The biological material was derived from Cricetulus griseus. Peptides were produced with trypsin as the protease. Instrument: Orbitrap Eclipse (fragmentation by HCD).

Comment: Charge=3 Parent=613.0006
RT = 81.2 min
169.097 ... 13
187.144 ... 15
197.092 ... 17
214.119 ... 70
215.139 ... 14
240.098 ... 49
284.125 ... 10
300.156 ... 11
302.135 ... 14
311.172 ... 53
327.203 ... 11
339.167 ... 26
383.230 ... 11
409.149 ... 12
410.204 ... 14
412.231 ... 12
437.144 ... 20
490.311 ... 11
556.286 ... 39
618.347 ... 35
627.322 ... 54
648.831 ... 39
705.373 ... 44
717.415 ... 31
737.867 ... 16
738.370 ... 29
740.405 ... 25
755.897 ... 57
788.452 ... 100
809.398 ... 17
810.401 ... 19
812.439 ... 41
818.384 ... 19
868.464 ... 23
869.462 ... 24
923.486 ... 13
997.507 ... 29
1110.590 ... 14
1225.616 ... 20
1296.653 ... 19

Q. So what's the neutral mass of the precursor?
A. 1835.980 Da, from (m/z − 1.00728) × 3.

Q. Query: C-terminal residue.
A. Lysine, K.

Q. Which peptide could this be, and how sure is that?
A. VNLTLADLEQLAGSHQK [99%]

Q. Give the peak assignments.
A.
ion	m/z
b2	214.119
y14++	755.897
y6	627.322
y13++	705.373
y15++	812.439
y5	556.286
y12++	648.831
y9	997.507
y7	740.405
y16++	869.462
y8	868.464
y11	1225.616
y12	1296.653
b2-NH3	197.092
internal LT-CO	187.144
internal LT	215.139
y10	1110.590
y3	412.231
b3	327.203
internal LAD	300.156

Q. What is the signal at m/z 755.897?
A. m/z 755.897 = y14++; the last 14 residues (TLADLEQLAGSHQK), charge 2+.

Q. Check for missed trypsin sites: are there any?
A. No missed sites.

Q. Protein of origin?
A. Nucleolar protein 8 (Nol8, G3HP25), residues 462 to 478 (shared; other genes: 1).

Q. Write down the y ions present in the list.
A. y3, y5, y6, y7, y8, y9, y10, y11, y12, y13, y14, y15 and y16.